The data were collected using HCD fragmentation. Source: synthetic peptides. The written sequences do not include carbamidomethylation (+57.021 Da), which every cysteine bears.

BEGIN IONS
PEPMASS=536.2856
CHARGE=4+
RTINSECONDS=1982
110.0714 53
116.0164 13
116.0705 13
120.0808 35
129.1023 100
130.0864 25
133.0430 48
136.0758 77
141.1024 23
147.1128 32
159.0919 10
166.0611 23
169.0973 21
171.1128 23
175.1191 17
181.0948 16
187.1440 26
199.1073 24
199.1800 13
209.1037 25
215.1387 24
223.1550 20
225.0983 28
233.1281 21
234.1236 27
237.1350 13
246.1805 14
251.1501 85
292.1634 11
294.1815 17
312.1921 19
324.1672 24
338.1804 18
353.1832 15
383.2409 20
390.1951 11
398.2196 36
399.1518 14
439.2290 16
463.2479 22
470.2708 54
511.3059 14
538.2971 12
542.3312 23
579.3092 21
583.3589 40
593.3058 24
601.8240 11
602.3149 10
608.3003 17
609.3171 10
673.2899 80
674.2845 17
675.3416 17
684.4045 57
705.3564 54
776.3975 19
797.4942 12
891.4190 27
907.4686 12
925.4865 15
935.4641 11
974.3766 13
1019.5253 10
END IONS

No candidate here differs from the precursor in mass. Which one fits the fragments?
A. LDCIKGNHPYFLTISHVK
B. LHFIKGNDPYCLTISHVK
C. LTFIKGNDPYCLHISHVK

Choice B (LHFIKGNDPYCLTISHVK). The number of matched b and y ions is 7 for A, 14 for B and 6 for C.

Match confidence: confident, 99%
Fragment annotation: 110.0714 -> Imm-H, 120.0808 -> Imm-F, 129.1023 -> y1-H2O, 130.0864 -> y1-NH3, 133.0430 -> Imm-C(cam), 136.0758 -> Imm-Y, 147.1128 -> y1, 223.1550 -> a2, 246.1805 -> y2, 251.1501 -> b2, 324.1672 -> int. SHV, 338.1804 -> int. ISH, 383.2409 -> y3, 398.2196 -> b3, 439.2290 -> int. TISH, 463.2479 -> b8++, 470.2708 -> y4, 511.3059 -> b4, 583.3589 -> y5, 593.3058 -> b10++, 609.3171 -> y10++, 684.4045 -> y6, 797.4942 -> y7, 907.4686 -> b8-H2O, 925.4865 -> b8